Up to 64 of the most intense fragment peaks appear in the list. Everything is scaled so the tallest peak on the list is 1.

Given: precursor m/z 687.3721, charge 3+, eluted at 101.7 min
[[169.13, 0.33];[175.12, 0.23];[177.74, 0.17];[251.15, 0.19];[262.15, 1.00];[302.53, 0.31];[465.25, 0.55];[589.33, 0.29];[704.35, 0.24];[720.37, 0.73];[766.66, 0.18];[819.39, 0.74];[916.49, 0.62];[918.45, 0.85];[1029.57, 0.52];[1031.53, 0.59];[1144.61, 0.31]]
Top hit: HLDVPTGPVLLVDDLVDSR (99%)
PTMs: none | Formula: C91H150N24O30 | Mass error: -0.2 ppm | Neutral mass: 2059.094 Da | Residues whose order the peaks leave open: H1-L2, D3-V4, P5-G7, P8-V9, L15-D17
Matched peaks:
| m/z | ion |
|---|---|
| 262.15 | y(2) |
| 918.45 | y(8) |
| 819.39 | y(7) |
| 720.37 | b(7) |
| 916.49 | b(9) |
| 1031.53 | y(9) |
| 465.25 | b(4) |
| 1029.57 | b(10) |
| 1144.61 | y(10) |
| 589.33 | y(5) |
| 704.35 | y(6) |
| 175.12 | y(1) |
| 251.15 | b(2) |

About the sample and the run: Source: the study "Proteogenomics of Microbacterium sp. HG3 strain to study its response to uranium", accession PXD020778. Source organism: Microbacterium sp. Experimental condition: strain: HG3. Proteins were proteolysed with trypsin. Instrument: Q Exactive HF.